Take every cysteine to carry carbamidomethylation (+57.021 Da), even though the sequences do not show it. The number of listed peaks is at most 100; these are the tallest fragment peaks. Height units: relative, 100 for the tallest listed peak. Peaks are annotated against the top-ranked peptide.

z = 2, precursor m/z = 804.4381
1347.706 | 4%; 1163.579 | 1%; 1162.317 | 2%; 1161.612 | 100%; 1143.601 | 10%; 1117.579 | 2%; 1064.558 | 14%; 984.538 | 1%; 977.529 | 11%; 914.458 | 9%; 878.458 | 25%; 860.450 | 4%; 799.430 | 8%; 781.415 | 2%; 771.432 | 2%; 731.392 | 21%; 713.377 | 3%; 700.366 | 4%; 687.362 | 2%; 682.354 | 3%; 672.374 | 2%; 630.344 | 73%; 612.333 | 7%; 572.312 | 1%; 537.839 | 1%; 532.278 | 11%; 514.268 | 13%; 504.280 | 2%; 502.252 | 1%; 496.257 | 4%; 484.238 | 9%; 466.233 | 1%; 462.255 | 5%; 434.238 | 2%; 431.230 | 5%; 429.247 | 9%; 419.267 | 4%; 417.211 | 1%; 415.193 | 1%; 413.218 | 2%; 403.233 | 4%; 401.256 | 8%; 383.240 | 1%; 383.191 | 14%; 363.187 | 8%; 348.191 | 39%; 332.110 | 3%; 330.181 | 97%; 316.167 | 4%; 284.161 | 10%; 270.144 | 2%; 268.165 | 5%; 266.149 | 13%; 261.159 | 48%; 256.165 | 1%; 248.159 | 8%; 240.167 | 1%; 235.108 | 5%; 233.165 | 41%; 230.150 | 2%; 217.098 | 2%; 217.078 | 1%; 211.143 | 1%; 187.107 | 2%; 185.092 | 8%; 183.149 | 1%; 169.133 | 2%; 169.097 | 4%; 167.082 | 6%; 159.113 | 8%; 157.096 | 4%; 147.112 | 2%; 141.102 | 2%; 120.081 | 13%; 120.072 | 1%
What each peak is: {"y1 +K": 147.112, "y2 +T": 248.159, "y3 +D": 363.187, "y4 +V": 462.255, "y6 +PA": 630.344, "y7 +T": 731.392, "y8 +F": 878.458, "y9 +V": 977.529, "y10 +S": 1064.558, "y11 +P": 1161.612, "y13 +SV": 1347.706, "b2 +LF": 261.159, "b3 +S": 348.191, "y2-18": 230.150, "y6-18": 612.333, "y7-18": 713.377, "y8-18": 860.450, "y11-18": 1143.601, "b3-18": 330.181, "b4-18": 429.247, "a2": 233.165, "int PA-28": 141.102, "int PS-28": 157.096, "int SV-28": 159.113, "int PS-18": 167.082, "int PA": 169.097, "int PS": 185.092, "int SV": 187.107, "int FS-18": 217.098, "int FS": 235.108, "int SVP-18": 266.149, "int PAV": 268.165, "int TPA": 270.144, "int SVP": 284.161, "int PAVD": 383.191, "int FTPA": 417.211, "int FSVP": 431.230, "int PAVDT": 484.238, "int PSVFT": 532.278, "immonium F": 120.081}
Suggested sequence: LFSVPSVFTPAVDTK, near certain
Precursor mass error: +0.6 ppm; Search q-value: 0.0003; Measured neutral mass: 1606.862 Da

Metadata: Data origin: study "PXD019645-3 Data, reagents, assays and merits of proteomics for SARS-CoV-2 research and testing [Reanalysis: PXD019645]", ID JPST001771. Conditions of this sample: material: cells. Proteolysis: trypsin. The measurements were made on Orbitrap Fusion Lumos.